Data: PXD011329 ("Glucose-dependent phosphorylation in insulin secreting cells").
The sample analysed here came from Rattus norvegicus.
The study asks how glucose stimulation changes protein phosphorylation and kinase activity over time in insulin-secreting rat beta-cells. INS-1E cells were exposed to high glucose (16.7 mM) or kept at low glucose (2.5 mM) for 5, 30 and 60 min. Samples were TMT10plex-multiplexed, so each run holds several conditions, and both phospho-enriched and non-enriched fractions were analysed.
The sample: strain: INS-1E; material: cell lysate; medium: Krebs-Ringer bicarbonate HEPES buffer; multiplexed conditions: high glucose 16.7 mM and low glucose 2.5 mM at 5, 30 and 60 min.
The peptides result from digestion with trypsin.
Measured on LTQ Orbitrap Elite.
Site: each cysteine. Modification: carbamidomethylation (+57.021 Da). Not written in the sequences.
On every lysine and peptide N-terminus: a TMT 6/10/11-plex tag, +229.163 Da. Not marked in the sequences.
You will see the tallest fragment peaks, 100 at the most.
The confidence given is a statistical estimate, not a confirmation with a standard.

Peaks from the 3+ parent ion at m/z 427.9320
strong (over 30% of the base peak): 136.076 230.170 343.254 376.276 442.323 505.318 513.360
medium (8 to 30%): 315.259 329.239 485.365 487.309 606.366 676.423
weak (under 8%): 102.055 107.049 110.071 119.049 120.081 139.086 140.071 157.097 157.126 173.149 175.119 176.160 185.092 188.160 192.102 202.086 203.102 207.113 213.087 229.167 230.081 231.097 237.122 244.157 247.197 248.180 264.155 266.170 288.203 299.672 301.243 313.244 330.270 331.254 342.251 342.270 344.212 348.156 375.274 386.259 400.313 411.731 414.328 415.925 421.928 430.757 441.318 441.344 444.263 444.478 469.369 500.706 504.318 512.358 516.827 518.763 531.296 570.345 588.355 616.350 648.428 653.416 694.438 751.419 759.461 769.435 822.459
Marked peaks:
y1 +K	376.28
y2 +E	505.32
y3 +T	606.37
y4 +Y	769.44
b1 +I	343.25
b2 +V	442.32
b3 +A	513.36
b4 +Y	676.42
y2-H2O	487.31
y2-H2O²⁺	244.16
y3-H2O	588.36
y4-H2O	751.42
y5-H2O	822.46
y5-H2O²⁺	411.73
b5-H2O	759.46
a1	315.26
a2	414.33
a3	485.37
a4	648.43
precursor-H2O³⁺	421.93
internal TE-CO	203.10
internal TE-H2O	213.09
internal TE	231.10
immonium E	102.06
immonium Y	136.08
whole tag	230.17
Assignment: IVAYTEK, 99%
Modified residues: only the fixed ones
Formula: C54[13C]8H102N10[15N]2O16
Explained intensity: 82%
Bond coverage: 6 of 6
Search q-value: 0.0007
From protein: Protein disulfide-isomerase A3 (Pdia3, P11598)
Organism: Rattus norvegicus
Measured neutral mass: 1280.774 Da
Order not fixed by the main ion series: none